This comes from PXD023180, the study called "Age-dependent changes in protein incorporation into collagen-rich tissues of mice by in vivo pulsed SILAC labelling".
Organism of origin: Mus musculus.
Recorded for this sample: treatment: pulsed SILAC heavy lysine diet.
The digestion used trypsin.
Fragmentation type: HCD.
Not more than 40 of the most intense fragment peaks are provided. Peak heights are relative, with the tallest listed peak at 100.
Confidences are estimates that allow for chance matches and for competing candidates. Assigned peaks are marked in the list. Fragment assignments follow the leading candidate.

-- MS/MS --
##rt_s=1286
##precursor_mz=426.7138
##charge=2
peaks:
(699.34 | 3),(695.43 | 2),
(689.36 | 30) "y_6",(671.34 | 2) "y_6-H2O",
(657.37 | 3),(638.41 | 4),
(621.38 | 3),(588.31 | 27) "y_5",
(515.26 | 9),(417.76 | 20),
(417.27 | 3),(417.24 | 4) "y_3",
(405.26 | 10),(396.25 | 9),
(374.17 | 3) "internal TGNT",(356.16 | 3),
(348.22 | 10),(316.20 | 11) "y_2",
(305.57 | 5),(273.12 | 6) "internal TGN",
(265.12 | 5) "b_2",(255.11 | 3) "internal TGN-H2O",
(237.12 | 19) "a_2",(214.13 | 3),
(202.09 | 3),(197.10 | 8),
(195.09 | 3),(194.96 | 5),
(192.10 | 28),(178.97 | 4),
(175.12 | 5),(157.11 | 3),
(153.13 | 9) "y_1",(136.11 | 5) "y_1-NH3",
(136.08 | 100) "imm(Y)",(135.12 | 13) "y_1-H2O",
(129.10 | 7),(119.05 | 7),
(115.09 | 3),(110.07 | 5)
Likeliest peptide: YTGNTYK[Label:13C(6)]
Est. probability: 99%
Other contenders: none
PTMs: a heavy SILAC label on K7 | Calculated monoisotopic mass: 851.4121 Da | Explained intensity: 59% | Cleavages seen: 5 of 6 | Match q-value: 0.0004 | Taxon: Mus musculus | Precursor neutral mass: 851.413 Da